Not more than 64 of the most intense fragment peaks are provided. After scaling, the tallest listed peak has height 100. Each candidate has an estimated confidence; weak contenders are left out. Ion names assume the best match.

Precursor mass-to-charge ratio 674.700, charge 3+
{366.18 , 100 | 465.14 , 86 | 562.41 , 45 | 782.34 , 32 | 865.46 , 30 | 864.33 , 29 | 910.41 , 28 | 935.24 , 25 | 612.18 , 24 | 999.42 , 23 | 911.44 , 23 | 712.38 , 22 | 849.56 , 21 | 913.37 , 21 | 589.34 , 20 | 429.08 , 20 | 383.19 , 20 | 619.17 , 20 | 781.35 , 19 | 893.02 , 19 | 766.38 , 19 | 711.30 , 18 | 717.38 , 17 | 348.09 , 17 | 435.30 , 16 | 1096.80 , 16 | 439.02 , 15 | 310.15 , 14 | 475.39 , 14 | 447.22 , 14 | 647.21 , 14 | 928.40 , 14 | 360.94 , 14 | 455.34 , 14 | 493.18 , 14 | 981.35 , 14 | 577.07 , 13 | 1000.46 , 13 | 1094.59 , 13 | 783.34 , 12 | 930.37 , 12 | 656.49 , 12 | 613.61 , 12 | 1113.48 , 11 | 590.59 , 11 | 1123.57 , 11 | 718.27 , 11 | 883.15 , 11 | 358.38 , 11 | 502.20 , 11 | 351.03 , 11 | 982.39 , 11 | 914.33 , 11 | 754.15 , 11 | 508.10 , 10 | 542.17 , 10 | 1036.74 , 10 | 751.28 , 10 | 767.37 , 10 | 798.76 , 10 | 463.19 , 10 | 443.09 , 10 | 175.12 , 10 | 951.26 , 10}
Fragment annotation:
175.12  y1 +R
435.30  y3 +FL
781.35  y6 +QM[Oxidation]A
928.40  y7 +F
465.14  y7²⁺
999.42  y8 +A
656.49  y11²⁺ +AQL
798.76  y14²⁺ +DAV
711.30  b7
782.34  b8 +A
1094.59  b11 +QLA
910.41  b9 or y7-H2O
783.34  b8 13C
1000.46  y8 13C
Suggested sequence: KLSPDAVAQLAFQM[Oxidation]AFLR
Match probability: 99%
Chemical formula: C92H148N24O25S | Calculated monoisotopic mass: 2021.0768 Da | Intensity explained: 26% | Backbone bonds with an ion: 8 of 17 | Order not shown by the fragments: K1-P4, D5-V7, Q9-L10, Q13-A15, F16-L17

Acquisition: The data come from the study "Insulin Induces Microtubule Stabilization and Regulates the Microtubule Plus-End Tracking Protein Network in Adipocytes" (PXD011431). Species in the dataset: Rattus norvegicus and Mus musculus. MS2 resolution: low (0.5 m/z tolerance).